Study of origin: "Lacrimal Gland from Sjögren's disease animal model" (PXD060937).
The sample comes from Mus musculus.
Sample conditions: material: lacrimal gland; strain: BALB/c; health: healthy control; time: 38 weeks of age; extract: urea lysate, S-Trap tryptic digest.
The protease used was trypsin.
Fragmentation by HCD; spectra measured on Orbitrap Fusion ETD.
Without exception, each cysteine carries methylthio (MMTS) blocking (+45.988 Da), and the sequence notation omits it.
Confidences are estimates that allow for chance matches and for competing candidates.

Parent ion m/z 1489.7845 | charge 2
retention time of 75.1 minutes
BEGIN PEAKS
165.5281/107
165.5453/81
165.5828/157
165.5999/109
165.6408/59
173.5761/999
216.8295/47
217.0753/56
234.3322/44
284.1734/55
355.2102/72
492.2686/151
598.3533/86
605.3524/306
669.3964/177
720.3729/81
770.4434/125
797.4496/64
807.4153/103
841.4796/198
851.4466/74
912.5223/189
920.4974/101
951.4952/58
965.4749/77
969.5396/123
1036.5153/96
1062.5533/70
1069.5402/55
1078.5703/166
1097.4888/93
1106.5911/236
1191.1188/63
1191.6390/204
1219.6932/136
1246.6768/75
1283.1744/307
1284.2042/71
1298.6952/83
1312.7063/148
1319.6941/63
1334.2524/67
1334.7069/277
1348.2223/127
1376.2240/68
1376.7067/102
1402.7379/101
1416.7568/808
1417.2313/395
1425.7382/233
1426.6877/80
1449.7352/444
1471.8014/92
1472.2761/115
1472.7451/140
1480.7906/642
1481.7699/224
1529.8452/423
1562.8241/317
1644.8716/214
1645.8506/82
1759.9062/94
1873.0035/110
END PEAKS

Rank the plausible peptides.
KIADALASAAGHLDDLPGALSALSDLHAHK
Certainty: almost certain

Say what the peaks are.
284.1734 [y2 +HK] | 355.2102 [y3 +A] | 492.2686 [y4 +H] | 605.3524 [y5 +L] | 720.3729 [y6 +D] | 807.4153 [y7 +S] | 920.4974 [y8 +L] | 1078.5703 [y10 +SA] | 1191.6390 [y11 +L] | 1319.6941 [y13 +GA] | 1416.7568 [y14 +P] | 1529.8452 [y15 +L] | 1644.8716 [y16 +D] | 1759.9062 [y17 +D] | 1873.0035 [y18 +L] | 1069.5402 [y21^2 +AGH] | 1425.7382 [y29^2] | 770.4434 [b8] | 841.4796 [b9 +A] | 912.5223 [b10 +A] | 969.5396 [b11 +G] | 1106.5911 [b12 +H] | 1219.6932 [b13 +L] | 1334.7069 [b14 +D] | 1449.7352 [b15 +D] | 1562.8241 [b16 +L] | 1312.7063 [b27^2] | 1348.2223 [b28^2 +A] | 1417.2313 [y29-NH3^2] | 1480.7906 [parent-H2O^2]

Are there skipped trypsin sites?
Cleavage did not occur after K1; the total is 1.

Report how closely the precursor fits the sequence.
Expected m/z 1489.7883; deviation -2.6 ppm.